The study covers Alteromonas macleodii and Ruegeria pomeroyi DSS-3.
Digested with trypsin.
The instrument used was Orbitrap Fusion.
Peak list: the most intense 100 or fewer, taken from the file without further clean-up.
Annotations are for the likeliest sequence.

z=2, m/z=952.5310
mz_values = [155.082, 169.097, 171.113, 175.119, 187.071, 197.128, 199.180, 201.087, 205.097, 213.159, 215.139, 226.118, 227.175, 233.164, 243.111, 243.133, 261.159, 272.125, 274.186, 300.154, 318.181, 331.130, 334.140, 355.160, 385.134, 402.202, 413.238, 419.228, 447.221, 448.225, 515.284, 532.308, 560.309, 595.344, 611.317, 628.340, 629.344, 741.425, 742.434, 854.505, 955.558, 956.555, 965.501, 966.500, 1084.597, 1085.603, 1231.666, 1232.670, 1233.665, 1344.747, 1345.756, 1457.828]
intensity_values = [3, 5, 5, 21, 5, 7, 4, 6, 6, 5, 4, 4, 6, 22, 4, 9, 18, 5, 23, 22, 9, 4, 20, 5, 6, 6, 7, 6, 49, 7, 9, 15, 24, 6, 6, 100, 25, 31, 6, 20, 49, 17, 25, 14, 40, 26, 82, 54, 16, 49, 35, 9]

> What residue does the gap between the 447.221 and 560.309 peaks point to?
The step is 113.088; leucine or isoleucine (L/I) has residue mass 113.084 and matches it.

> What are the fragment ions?
175.119 y1+, 274.186 y2+, 628.340 y5+, 741.425 y6+, 854.505 y7+, 955.558 y8+, 1084.597 y9+, 1231.666 y10+, 1344.747 y11+, 1457.828 y12+, 261.159 b2+, 318.181 b3+, 447.221 b4+, 560.309 b5+, 611.317 y5-NH3+, 233.164 a2+, 419.228 a4+, 532.308 a5+, 187.071 int GE, 197.128 int TL-H2O, 199.180 int LL-CO, 205.097 int FG, 215.139 int TL, 226.118 int PQ, 227.175 int LL, 243.133 int EL, 300.154 int GEL, 334.140 int FGE, 355.160 int PQE, 413.238 int GELL, 448.225 b4+ 13C, 629.344 y5+ 13C, 742.434 y6+ 13C, 956.555 y8+ 13C, 1085.603 y9+ 13C, 1232.670 y10+ 13C, 1233.665 y10+ 13C2, 1345.756 y11+ 13C

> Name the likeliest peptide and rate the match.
{"IFGELLFETLLPQEVR": 0.99}

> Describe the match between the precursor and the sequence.
With a calculated m/z of 952.5300, the error comes to +1.0 ppm.

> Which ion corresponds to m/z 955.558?
Peak m/z 955.558 -> y8+: the last 8 residues (TLLPQEVR), charge 1+.